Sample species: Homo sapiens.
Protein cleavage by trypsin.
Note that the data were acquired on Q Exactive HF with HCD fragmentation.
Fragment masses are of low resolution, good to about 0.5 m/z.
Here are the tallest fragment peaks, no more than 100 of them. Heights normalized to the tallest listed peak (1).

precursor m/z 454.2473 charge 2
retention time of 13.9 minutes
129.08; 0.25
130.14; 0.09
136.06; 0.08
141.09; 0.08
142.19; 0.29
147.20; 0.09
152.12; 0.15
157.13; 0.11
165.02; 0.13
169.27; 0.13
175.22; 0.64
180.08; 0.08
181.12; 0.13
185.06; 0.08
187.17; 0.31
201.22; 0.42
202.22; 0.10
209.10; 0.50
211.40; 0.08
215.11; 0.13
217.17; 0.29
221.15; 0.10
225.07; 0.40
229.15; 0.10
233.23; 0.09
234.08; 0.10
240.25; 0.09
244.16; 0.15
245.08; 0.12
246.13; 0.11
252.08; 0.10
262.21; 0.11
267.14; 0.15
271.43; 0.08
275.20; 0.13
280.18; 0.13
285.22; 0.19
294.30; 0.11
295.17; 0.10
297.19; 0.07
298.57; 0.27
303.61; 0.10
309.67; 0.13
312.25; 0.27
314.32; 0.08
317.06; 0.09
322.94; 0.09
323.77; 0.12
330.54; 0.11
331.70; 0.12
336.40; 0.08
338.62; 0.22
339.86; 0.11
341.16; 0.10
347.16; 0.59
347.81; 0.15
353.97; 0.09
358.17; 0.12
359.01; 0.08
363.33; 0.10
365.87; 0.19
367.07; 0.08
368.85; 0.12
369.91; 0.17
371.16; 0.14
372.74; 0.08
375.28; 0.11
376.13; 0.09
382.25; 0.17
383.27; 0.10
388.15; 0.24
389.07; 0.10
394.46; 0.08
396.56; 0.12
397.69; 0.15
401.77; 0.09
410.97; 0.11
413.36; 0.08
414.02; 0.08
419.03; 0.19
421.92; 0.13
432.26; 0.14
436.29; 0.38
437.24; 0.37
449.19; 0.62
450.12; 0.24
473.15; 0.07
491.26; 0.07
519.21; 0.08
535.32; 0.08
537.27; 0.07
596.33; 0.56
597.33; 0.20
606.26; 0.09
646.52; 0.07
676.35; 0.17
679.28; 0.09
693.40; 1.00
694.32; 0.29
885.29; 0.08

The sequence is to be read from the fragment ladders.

Precursor at m/z 454.2473 and 2+, hence neutral mass 906.480 Da.

y fragments, read from the C-terminus, starting with one water and one proton (19.018):
y1 175.22: +156.20 = R
y3 449.19: +273.97 = a gap, perhaps C(+57.02) + N, or H + H
y4 596.33: +147.14 = F
y5 693.40: +97.07 = P
From the last y ion to the whole peptide (MH+): 214.09 = a gap, perhaps D + V, or L/I + T

Putting the steps together: <214.09>PF<273.97>R. This is not a full sequence.

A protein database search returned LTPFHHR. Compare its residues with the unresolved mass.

The gap of 214.09 is LT, calculated 214.132.
The gap of 273.97 is HH, calculated 274.118.
Its calculated mass is 906.482 Da, and the precursor gives 906.480.

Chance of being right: 99%
Interpreted peaks:
y1-H2O	157.13
y1	175.22
a2	187.17
b2	215.11
b3-H2O or y2-H2O	294.30
y2 or b3	312.25
y5++	347.16
y3-NH3	432.26
y3	449.19
y3 13C	450.12
y4	596.33
y4 13C	597.33
y5-NH3	676.35
y5	693.40
y5 13C	694.32